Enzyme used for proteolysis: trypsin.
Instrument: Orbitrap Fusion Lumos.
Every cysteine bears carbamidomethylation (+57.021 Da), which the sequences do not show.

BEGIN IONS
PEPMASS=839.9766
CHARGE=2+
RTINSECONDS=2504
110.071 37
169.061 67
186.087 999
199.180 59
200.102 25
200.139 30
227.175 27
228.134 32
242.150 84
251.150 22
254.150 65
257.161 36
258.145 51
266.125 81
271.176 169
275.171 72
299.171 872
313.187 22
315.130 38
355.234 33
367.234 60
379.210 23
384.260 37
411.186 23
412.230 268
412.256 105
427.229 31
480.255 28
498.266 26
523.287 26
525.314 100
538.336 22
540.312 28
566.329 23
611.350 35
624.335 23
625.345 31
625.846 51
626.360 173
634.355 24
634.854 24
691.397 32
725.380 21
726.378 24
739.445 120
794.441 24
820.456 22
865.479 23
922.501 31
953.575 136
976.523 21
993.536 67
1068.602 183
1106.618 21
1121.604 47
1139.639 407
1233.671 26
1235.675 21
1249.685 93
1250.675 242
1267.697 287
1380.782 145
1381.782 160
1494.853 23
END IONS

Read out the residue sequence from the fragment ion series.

A neutral mass of 1677.939 Da follows from the precursor at m/z 839.9766 with charge 2+.

The y ladder begins at 19.018 (water plus a proton) and is read from the C-terminus:
y2 275.171: +256.153 = maybe K + Q; order not shown
y3 412.230: +137.059 = H
y4 525.314: +113.084 = L/I
y5 626.360: +101.046 = T
y6 739.445: +113.085 = L/I
y8 953.575: +214.130 = maybe L/I + T; order not shown
y9 1068.602: +115.027 = D
y10 1139.639: +71.037 = A
y11 1267.697: +128.058 = Q
y12 1380.782: +113.085 = L/I
Remainder from the last y ion to MH+: 298.16 = a gap that this step does not resolve

b ions: N-terminus first, starting mass one proton (1.007):
b2 186.087: +185.080 = maybe A + N, or G + Q; order not shown
b3 299.171: +113.084 = L/I
b4 412.256: +113.085 = L/I
b5 540.312: +128.056 = Q
b6 611.350: +71.038 = A
b7 726.378: +115.028 = D

Combined: [185.080]LLQAD[214.130]LTLH[256.153]. These steps give only the mass of each gap. Each L may be isoleucine.

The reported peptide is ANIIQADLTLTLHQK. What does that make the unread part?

185.080 Da is AN, whose residues add up to 185.080.
214.130 Da is LT, whose residues add up to 214.132.
256.153 Da is QK, whose residues add up to 256.154.
Calculated mass 1677.941 Da; observed 1677.939 Da.

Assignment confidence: confident, 99%
Peak labels: 110.071 (H immonium); 169.061 (b2-NH3); 186.087 (b2); 199.180 (int. II-CO); 200.102 (int. QA); 200.139 (int. NI-CO); 227.175 (int. II); 228.134 (int. NI); 242.150 (int. IQ); 251.150 (int. LH); 257.161 (y2-H2O); 258.145 (y2-NH3); 266.125 (int. HQ); 271.176 (a3); 275.171 (y2); 299.171 (b3); 313.187 (int. IQA); 315.130 (int. QAD); 355.234 (int. IIQ); 379.210 (int. LHQ); 384.260 (a4); 412.230 (y3); 412.256 (b4); 480.255 (int. TLHQ); 523.287 (b5-NH3); 525.314 (y4); 540.312 (b5); 611.350 (b6); 625.345 (y11-H2O²⁺); 625.846 (y11-NH3²⁺); 626.360 (y5); 634.355 (y11²⁺); 634.854 (y11²⁺ 13C); 726.378 (b7); 739.445 (y6); 922.501 (b9-H2O); 953.575 (y8); 1068.602 (y9); 1139.639 (y10); 1249.685 (y11-H2O); 1267.697 (y11); 1380.782 (y12); 1381.782 (y12 13C)